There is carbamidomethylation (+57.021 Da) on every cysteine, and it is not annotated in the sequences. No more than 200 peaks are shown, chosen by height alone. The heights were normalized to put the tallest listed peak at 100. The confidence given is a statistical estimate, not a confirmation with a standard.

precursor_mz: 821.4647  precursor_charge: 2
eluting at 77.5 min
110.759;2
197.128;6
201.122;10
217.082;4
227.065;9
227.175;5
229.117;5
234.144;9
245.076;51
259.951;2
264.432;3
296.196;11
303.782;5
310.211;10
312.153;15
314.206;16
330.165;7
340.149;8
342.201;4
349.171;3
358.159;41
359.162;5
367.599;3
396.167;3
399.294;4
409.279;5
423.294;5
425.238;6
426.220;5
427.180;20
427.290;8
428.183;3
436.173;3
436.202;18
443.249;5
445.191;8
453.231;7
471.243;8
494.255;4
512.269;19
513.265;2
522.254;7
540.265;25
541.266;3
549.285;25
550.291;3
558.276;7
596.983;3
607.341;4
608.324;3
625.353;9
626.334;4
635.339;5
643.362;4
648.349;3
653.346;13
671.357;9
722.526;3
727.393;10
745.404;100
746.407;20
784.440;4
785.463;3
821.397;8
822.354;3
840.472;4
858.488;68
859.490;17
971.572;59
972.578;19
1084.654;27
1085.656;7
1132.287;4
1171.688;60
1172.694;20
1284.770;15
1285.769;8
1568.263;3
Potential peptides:
  EDILSLILPVLSDSK: 0.99
Molecular formula: C74H128N16O25
Error: -5.4 ppm
Bond coverage: 12 of 14
From protein: 26S proteasome non-ATPase regulatory subunit 2 (LOC116287649, A0A6P8HCE6)
Residues: 484-498
Order taken from the database: E1-D2, S14-K15
Peak labels: 197.128: PV internal, 201.122: LS internal, 217.082: a2, 227.065: b2-H2O, 227.175: IL internal, 229.117: DI internal, 234.144: y2, 245.076: b2, 296.196: ILS-H2O internal, 310.211: LPV internal, 314.206: ILS internal, 330.165: a3, 340.149: b3-H2O, 342.201: DIL internal, 349.171: y3, 358.159: b3, 359.162: b3 iso1, 423.294: ILPV internal, 427.290: ILSL internal, 436.202: y4, 443.249: a4, 453.231: b4-H2O, 471.243: b4, 512.269: PVLSD internal, 540.265: b5-H2O, 541.266: b5-H2O iso1, 549.285: y5, 550.291: y5 iso1, 558.276: b5, 643.362: a6, 648.349: y6, 653.346: b6-H2O, 671.357: b6, 727.393: y7-H2O, 745.404: y7, 746.407: y7 iso1, 784.440: b7, 840.472: y8-H2O, 858.488: y8, 859.490: y8 iso1, 971.572: y9, 972.578: y9 iso1, 1084.654: y10, 1085.656: y10 iso1, 1171.688: y11, 1172.694: y11 iso1, 1284.770: y12, 1285.769: y12 iso1

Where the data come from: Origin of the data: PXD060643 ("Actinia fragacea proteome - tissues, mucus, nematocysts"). Sample organism: Actinia fragacea. Sample details: extract: SDT buffer protein extract, trypsin digest. Cleaved with trypsin. Tandem mass spectra were obtained on Q Exactive HF by means of HCD fragmentation.